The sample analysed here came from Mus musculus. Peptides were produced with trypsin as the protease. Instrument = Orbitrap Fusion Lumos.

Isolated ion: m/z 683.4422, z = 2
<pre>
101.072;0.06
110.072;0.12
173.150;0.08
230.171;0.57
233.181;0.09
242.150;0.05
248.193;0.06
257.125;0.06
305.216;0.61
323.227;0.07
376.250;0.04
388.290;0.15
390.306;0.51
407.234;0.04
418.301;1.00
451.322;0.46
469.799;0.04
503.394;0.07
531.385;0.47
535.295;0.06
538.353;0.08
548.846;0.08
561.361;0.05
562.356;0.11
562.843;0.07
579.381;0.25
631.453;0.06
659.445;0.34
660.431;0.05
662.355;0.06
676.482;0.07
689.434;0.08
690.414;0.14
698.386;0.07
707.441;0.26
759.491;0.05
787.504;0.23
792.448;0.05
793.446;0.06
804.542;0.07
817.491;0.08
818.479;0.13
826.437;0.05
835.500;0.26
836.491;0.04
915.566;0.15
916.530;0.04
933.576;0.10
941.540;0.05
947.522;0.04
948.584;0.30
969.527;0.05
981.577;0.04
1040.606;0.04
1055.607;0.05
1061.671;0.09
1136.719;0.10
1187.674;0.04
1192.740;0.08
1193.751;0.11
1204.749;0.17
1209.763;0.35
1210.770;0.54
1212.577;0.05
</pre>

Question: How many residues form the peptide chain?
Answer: Residues: 8.

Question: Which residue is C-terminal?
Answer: Lysine [K].

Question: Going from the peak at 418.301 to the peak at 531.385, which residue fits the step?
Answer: Gap of 113.084 observed, consistent with residue mass 113.084 for leucine or isoleucine (L/I).

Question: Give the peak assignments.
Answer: 451.322 [y1] | 579.381 [y3] | 707.441 [y5] | 835.500 [y6] | 948.584 [y7] | 418.301 [b1] | 531.385 [b2] | 659.445 [b3] | 787.504 [b5] | 915.566 [b7] | 562.356 [y3-NH3] | 690.414 [y5-NH3] | 818.479 [y6-NH3] | 390.306 [a1] | 503.394 [a2] | 631.453 [a3] | 242.150 [int LQ] | 257.125 [int QAG] | 101.072 [immonium Q] | 305.216 [cleaved tag]

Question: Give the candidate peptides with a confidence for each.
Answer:
#1 (tmtpro)-LLQAGGAK(tmtpro) | 95%

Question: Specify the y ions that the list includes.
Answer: y1, y3, y5, y6 and y7.

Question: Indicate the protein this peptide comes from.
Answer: DNA topoisomerase 2-binding protein 1 (Topbp1, Q6ZQF0), residues 1410 to 1417.